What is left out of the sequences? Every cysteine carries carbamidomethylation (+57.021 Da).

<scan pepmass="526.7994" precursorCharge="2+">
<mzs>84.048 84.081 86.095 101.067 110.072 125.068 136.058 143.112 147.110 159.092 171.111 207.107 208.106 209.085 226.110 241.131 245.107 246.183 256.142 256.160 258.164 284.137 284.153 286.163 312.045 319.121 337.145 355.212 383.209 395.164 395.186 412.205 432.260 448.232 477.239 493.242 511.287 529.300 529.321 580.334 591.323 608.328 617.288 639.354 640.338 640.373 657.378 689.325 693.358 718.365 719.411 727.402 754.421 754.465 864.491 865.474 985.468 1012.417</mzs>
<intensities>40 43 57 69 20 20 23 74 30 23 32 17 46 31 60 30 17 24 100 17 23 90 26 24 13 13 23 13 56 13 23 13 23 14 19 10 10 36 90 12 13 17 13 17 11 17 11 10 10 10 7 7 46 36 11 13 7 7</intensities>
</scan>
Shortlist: {"GLQPQPWVK": "99%"}
Modifications: none | Molecular formula: C50H77N13O12 | Bond coverage: 7 of 8 | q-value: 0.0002
Assigned peaks:
y4 529.32
immonium L/I 86.10
PWV internal 383.21
y6 754.42
immonium K-NH3 84.08
b2 171.11
y1 147.11
y2 246.18
immonium W 159.09
y3 432.26
y7-NH3 865.47
y5 657.38
y5-NH3 640.34

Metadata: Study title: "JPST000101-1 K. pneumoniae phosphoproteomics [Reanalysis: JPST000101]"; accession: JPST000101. Sample organism: Klebsiella pneumoniae. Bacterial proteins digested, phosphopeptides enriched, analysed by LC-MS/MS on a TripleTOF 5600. The sample: extract: phosphopeptide enrichment. Enzyme: trypsin. For these measurements the instrument was TripleTOF 5600.